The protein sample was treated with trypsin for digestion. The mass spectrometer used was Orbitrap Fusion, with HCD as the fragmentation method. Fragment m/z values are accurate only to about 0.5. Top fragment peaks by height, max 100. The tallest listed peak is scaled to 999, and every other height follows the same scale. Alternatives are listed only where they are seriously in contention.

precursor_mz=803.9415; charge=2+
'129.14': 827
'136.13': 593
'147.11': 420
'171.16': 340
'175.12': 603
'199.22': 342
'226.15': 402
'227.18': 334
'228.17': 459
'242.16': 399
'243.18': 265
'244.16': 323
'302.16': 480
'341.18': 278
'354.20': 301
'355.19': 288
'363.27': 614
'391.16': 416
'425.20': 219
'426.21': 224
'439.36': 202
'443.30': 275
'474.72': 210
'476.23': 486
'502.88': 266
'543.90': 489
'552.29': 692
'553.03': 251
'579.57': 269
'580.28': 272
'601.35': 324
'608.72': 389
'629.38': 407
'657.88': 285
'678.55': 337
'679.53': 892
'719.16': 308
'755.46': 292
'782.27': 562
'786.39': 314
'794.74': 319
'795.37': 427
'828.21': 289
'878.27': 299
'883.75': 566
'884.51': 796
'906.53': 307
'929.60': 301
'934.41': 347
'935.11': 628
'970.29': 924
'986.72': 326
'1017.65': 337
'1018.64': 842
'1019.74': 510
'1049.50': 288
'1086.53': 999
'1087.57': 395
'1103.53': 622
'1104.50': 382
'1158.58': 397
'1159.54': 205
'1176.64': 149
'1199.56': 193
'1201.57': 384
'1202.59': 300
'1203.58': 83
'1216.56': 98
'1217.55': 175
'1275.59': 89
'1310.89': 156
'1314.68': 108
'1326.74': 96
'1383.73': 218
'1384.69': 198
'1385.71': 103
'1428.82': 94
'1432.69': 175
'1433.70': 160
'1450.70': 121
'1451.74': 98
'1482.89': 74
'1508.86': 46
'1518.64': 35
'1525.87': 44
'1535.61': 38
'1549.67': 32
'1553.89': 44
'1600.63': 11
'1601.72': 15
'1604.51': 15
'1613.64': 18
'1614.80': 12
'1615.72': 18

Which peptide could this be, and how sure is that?
GIGYLPQEASIFRR (very high, 99%)

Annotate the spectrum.
mz,ion
136.13,immonium Y
171.16,b2
175.12,y1
228.17,b3
391.16,b4
552.29,y9²⁺
601.35,b6
678.55,y5
719.16,y12²⁺
794.74,parent-H2O²⁺
878.27,y7
929.60,b9
1103.53,y9
1104.50,y9 iso1
1199.56,y10-NH3
1216.56,y10
1432.69,b13
1433.70,b13 iso1
1549.67,y13

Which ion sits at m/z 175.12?
The ion y1 accounts for m/z 175.12: the last residue (R), charge 1+.

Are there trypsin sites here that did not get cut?
1 altogether: after R13.

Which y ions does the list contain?
y1, y5, y7, y9, y10, y12 and y13.

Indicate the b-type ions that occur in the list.
b2, b3, b4, b6, b9 and b13.